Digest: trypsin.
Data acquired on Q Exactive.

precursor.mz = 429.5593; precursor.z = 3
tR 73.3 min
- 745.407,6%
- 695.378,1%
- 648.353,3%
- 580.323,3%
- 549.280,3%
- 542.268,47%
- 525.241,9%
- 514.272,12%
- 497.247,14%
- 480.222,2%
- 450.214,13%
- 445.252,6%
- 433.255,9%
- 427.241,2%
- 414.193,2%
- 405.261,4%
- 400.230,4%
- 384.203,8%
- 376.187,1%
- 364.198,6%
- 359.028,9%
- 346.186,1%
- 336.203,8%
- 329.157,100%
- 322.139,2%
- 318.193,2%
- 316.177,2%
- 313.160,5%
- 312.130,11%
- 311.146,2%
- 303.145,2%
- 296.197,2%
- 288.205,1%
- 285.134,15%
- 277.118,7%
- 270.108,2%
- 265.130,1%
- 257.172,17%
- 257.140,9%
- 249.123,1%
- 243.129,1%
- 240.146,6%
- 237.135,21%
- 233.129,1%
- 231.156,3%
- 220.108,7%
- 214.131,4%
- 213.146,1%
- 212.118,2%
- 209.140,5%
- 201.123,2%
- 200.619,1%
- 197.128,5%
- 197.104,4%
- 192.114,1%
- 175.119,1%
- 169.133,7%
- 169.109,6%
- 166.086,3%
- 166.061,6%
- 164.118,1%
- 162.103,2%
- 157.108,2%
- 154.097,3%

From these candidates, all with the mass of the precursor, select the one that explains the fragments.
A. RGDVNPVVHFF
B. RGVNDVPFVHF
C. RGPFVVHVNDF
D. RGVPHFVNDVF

It is A, RGDVNPVVHFF.

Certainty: 99%
Annotation: 166.086 [y1] | 169.133 [internal PV-CO] | 197.104 [b2-NH3] | 197.128 [internal PV] | 209.140 [internal VH-CO] | 214.131 [b2] | 237.135 [internal VH] | 257.140 [internal HF-CO] | 285.134 [internal HF] | 296.197 [internal PVV] | 311.146 [b3-H2O] | 312.130 [b3-NH3] | 313.160 [y2] | 329.157 [b3] | 336.203 [internal VVH] | 384.203 [internal VHF] | 433.255 [internal PVVH] | 450.214 [y3] | 514.272 [a5] | 525.241 [b5-NH3] | 542.268 [b5] | 549.280 [y4] | 580.323 [internal PVVHF] | 648.353 [y5] | 745.407 [y6]